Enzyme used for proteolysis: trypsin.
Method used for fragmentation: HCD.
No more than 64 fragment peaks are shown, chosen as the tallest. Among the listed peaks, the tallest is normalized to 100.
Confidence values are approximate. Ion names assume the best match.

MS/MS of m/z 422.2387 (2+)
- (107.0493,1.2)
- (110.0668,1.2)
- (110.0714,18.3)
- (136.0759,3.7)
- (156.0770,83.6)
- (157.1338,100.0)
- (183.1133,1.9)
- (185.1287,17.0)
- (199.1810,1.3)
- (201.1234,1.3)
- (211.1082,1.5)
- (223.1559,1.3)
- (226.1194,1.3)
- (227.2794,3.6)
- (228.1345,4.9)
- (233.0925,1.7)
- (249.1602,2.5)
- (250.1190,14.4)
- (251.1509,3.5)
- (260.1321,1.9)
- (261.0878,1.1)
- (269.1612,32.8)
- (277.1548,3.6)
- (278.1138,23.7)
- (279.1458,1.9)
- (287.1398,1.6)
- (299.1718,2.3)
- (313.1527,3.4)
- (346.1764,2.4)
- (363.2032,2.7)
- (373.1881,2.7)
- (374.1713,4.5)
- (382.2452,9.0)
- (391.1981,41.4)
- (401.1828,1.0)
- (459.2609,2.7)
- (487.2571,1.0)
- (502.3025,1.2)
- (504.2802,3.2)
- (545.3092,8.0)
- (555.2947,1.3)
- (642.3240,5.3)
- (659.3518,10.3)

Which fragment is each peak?
110.07 H immonium, 136.08 Y immonium, 156.08 y(1), 157.13 a(2), 185.13 b(2), 228.13 int. LN, 249.16 int. YL-CO, 250.12 int. NY-CO, 251.15 y(2)-H2O, 269.16 y(2), 277.15 int. YL, 278.11 int. NY, 299.17 b(3), 382.25 y(3), 391.20 int. LNY, 504.28 int. LNYL, 545.31 y(4), 642.32 y(5)-NH3, 659.35 y(5)

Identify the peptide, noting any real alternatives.
#1 ALNYLIH [0.98]